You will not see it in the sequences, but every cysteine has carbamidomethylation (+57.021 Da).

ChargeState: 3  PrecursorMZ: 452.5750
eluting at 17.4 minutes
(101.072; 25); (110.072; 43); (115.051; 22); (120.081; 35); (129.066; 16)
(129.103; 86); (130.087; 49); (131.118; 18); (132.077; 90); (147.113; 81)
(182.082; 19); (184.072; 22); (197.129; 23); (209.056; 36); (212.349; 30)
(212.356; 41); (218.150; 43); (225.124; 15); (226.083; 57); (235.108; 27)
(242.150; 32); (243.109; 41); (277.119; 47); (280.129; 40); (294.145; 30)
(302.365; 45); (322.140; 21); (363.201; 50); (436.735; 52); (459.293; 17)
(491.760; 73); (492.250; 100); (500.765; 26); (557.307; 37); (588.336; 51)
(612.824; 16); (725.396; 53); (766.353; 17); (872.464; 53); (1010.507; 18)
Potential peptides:
#1 NQIQFHEQLAK - almost certain, 99%
Calculated monoisotopic mass: 1354.6993 Da; Intensity explained: 64%; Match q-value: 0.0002; Specificity: one end was not made by the enzyme
Interpreted peaks:
- 101.072: immonium Q
- 110.072: immonium H
- 120.081: immonium F
- 129.103: y1-H2O
- 130.087: y1-NH3
- 147.113: y1
- 218.150: y2
- 226.083: b2-NH3
- 242.150: QI internal
- 243.109: b2
- 363.201: y6^2+
- 436.735: y7^2+
- 459.293: y4
- 491.760: y8-H2O^2+
- 492.250: y8-NH3^2+
- 500.765: y8^2+
- 557.307: y9^2+
- 588.336: y5
- 612.824: y10-NH3^2+
- 725.396: y6
- 872.464: y7

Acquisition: The sample was obtained from Legionella pneumophila. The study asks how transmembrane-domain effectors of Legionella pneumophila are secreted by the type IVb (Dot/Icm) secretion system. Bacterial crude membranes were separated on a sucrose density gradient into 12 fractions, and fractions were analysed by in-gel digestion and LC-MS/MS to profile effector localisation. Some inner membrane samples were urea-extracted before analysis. Protein digestion was performed with trypsin. Acquired on Q Exactive with HCD.